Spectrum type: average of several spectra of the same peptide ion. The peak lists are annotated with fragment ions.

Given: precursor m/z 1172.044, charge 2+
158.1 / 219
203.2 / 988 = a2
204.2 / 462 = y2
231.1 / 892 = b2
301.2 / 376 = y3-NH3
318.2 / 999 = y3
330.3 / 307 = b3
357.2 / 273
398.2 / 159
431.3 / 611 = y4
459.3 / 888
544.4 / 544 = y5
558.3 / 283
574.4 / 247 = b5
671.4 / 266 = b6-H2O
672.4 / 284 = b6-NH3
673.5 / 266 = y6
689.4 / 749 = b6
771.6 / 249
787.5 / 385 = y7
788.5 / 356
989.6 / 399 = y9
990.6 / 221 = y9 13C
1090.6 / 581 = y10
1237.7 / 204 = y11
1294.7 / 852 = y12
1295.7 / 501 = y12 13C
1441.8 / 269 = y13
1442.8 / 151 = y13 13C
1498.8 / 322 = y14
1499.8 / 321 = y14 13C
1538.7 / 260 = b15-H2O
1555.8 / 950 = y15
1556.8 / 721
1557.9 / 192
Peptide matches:
* MVVDEDVGGFGFTSDNELINGK, 99%
PTMs: none; Formula: C101H155N25O37S; Intensity explained: 79%; Bond coverage: 17 of 21

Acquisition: The sample was sourced from Zea mays. Precursors were fragmented using HCD. Expect fragment mass errors of up to 0.5 m/z.